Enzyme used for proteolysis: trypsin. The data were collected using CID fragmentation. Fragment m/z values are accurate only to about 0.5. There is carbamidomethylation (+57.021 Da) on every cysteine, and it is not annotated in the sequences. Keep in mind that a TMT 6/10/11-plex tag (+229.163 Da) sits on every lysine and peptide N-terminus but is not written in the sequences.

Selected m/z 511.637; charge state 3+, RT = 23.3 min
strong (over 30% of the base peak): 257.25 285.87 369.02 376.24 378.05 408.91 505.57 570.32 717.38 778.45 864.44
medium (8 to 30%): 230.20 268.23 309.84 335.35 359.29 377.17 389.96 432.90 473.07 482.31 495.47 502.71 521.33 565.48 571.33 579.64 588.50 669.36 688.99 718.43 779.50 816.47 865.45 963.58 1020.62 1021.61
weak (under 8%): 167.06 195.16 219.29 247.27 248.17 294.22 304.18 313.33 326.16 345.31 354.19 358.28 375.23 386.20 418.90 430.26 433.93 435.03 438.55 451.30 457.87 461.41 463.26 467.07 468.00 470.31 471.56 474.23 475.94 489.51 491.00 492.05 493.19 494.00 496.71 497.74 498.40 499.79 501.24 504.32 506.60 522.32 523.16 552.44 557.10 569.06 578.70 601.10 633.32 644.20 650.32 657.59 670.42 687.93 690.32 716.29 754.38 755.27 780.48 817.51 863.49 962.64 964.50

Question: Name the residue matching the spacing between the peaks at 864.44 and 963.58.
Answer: The peaks are 99.14 apart, matching valine (V) with residue mass 99.07.

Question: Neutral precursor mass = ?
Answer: With 1.00728 as the proton mass, (m/z − 1.00728) × 3 = 1531.889 Da.

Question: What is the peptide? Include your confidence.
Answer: QYPVFVGHK
Assignment confidence: high, 99%
Next best: none found

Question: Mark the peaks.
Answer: 257.25 -> y2²⁺; 285.87 -> y3²⁺; 309.84 -> b3²⁺; 335.35 -> y4²⁺; 359.29 -> b4²⁺ or y1-NH3; 376.24 -> y1; 377.17 -> y1 isotope; 408.91 -> y5²⁺; 432.90 -> b5²⁺; 482.31 -> b6²⁺; 505.57 -> parent-H2O³⁺; 521.33 -> b2; 522.32 -> b2 isotope; 570.32 -> y3; 571.33 -> y3 isotope; 588.50 -> y8²⁺; 669.36 -> y4; 670.42 -> y4 isotope; 717.38 -> b4; 718.43 -> b4 isotope; 816.47 -> y5; 817.51 -> y5 isotope; 864.44 -> b5; 865.45 -> b5 isotope; 963.58 -> b6; 964.50 -> b6 isotope; 1020.62 -> b7; 1021.61 -> b7 isotope